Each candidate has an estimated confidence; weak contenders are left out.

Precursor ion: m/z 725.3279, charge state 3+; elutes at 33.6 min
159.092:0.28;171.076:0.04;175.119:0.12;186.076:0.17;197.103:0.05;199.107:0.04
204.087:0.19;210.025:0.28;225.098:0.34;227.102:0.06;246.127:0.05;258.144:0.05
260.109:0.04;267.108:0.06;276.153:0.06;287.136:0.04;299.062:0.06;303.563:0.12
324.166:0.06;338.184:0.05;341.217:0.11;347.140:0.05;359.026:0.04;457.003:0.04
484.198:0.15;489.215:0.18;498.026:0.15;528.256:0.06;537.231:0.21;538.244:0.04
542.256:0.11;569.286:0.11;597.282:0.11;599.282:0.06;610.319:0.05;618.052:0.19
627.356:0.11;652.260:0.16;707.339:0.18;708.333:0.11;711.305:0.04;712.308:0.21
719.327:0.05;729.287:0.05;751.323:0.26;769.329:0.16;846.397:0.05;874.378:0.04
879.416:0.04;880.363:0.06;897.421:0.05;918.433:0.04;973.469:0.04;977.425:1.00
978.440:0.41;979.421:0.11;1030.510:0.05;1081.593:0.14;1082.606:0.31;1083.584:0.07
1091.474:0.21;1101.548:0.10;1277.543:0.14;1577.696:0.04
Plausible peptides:
* HSVC(cam)IN(deam)GKWNPEVDC(cam)TEK [99%]
Mods: carbamidomethylation on C4, deamidation on N6 and carbamidomethylation on C15 | Chemical formula: C91H140N26O32S2 | Matched intensity: 53% | Cleavages seen: 14 of 17 | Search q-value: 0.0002 | Organism: Homo sapiens | Precursor neutral mass: 2172.962 Da | Residues whose order the peaks leave open: H1-S2, C15-T16, E17-K18
Marked peaks:
* 276.153 = y2
* 537.231 = y4
* 652.260 = y5
* 751.323 = y6
* 880.363 = y7
* 977.425 = y8
* 489.215 = y8++
* 1091.474 = y9
* 1277.543 = y10
* 1577.696 = y13
* 225.098 = b2
* 324.166 = b3
* 484.198 = b4
* 597.282 = b5
* 712.308 = b6
* 769.329 = b7
* 897.421 = b8
* 542.256 = b9++
* 599.282 = b10++
* 258.144 = y2-H2O
* 879.416 = b8-H2O
* 197.103 = a2
* 569.286 = a5
* 719.327 = precursor-H2O+++
* 199.107 = int PE-CO
* 227.102 = int PE
* 347.140 = int SVC(cam)
* 159.092 = imm. W

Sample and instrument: The biological source of the sample is Homo sapiens. Digestion: trypsin. The mass spectrometer used was Q Exactive HF, with HCD as the fragmentation method.